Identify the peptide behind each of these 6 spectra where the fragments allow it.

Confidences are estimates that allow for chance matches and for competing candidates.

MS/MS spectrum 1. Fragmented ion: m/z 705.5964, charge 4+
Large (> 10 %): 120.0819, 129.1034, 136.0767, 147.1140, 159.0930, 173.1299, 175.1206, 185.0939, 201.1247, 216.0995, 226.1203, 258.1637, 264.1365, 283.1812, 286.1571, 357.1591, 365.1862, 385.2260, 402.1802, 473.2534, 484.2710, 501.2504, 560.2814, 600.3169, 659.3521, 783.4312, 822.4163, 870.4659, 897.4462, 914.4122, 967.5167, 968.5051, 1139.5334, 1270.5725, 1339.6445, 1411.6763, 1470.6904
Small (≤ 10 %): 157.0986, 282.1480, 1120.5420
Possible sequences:
- SIGPAESHPHTPQMPPSTPSSSFLTTK (confidence 0.90)
Peaks accounted for: {"120.08": "Imm-F", "129.10": "y1-H2O", "147.11": "y1", "173.13": "a2", "201.12": "b2", "226.12": "internal GPA", "264.14": "internal PPS-H2O", "282.15": "internal PPS", "357.16": "internal PQM", "783.43": "y7", "870.47": "y8", "967.52": "y9", "1339.64": "b13", "1470.69": "b14"}

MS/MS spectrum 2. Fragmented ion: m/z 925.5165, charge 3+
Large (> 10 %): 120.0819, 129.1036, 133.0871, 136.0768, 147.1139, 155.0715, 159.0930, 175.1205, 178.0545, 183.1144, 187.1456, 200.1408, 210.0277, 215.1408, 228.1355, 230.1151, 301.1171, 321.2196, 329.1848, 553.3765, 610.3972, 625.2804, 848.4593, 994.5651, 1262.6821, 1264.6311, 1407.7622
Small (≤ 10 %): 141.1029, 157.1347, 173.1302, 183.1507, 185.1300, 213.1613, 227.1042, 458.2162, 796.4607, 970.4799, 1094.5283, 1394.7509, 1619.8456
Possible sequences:
- LSTHSPFRTLNIN[Deamidated]GQIPTGEGPPLVK (confidence 0.40)
- LSTHSPFRTLNINGQIPTGEGPPLVK isolated at M+1 (confidence 0.15)
Deamidation and a 13C precursor both add about 1 Da.
Peaks accounted for, assuming the first: {"120.08": "Imm-F", "129.10": "y1-H2O", "147.11": "y1", "173.13": "a2", "183.11": "b2-H2O", "301.12": "internal N[Deamidated]GQ", "329.18": "internal TLN", "553.38": "y5", "610.40": "y6", "796.46": "y8", "994.57": "y10", "1407.76": "y14"}

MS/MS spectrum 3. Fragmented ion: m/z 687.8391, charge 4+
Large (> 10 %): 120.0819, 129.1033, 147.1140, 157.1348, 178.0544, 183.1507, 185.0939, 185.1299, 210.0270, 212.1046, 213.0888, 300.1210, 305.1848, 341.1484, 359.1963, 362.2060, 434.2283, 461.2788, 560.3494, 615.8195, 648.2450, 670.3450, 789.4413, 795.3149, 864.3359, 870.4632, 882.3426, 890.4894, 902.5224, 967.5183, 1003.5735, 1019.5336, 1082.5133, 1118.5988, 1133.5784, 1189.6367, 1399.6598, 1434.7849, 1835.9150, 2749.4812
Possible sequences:
- IGPAESHPHTPQM[Oxidation]PPSTPSSSFLTTK (confidence 0.50)
Peaks accounted for: {"120.08": "Imm-F", "129.10": "y1-H2O", "147.11": "y1", "305.18": "y5++", "870.46": "y8", "967.52": "y9", "1399.66": "b13"}

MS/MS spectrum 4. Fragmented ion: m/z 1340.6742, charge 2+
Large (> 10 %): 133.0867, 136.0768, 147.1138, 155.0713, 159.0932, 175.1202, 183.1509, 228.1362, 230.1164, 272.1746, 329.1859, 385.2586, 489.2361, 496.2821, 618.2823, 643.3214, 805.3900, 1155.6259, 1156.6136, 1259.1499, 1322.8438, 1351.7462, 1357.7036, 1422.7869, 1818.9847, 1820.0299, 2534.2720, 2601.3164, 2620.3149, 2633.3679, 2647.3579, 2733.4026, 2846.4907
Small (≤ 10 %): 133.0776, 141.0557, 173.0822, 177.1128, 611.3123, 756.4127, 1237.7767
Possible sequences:
- EDPIYDEPEGLAPVPPQGLYDLPR (confidence 0.90)
Peaks accounted for: {"136.08": "Imm-Y", "175.12": "y1", "272.17": "y2", "385.26": "y3", "489.24": "internal DPIY", "618.28": "b5", "1155.63": "y10", "1351.75": "y12", "1422.79": "y13", "1818.98": "y17", "2534.27": "y23-NH3"}

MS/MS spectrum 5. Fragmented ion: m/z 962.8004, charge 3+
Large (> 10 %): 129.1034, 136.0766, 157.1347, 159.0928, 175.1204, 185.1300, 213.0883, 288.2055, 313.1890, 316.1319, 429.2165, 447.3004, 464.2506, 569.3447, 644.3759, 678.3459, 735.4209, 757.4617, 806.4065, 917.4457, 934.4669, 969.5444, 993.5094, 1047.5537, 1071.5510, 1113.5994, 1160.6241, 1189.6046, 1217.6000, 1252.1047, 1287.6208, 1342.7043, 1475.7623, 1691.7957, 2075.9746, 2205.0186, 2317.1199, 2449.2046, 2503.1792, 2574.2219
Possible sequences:
- ALQAGQLENQAAPDDTQGSPDLGAVELR, carrying a sodium ion in place of a proton (+21.982 Da) at an undetermined site (confidence 0.90)
Peaks accounted for: {"157.13": "a2", "175.12": "y1", "185.13": "b2", "213.09": "internal PD", "288.21": "y2", "313.19": "b3", "569.34": "y5-H2O", "644.38": "y6", "757.46": "y7", "917.45": "y18++", "969.54": "y9", "1113.60": "y11", "1252.10": "y24++", "1287.62": "y25++", "1342.70": "y13", "1691.80": "y16", "2075.97": "y20", "2205.02": "y21", "2503.18": "y24", "2574.22": "y25"}

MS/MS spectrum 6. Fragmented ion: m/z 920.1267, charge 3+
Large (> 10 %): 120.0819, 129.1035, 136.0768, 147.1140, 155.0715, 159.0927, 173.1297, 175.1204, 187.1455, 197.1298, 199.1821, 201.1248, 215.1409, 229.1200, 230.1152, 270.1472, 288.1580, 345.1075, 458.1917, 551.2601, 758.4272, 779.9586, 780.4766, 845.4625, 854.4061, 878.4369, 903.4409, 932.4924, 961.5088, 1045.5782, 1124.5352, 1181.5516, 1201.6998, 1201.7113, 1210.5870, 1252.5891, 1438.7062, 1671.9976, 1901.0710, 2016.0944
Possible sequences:
- LGAPQTH[Carbamidomethyl]LGLKNM[Oxidation]IKEVDEDFDSK (confidence 0.25)
- [Carbamidomethyl]-LGAPQTHLGLKNM[Oxidation]IKEVDEDFDSK (confidence 0.05)
Too few site-determining ions to place the modification firmly.
Peaks accounted for, assuming the first: {"120.08": "Imm-F", "129.10": "y1-H2O", "147.11": "y1", "932.49": "b9", "1045.58": "b10", "1210.59": "y20++"}

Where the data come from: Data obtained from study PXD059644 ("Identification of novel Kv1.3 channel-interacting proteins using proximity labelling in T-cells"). Source species: Homo sapiens. The protein sample was treated with trypsin for digestion. Acquired on Q Exactive. The software merged each recognised isotope cluster into one peak at charge 1.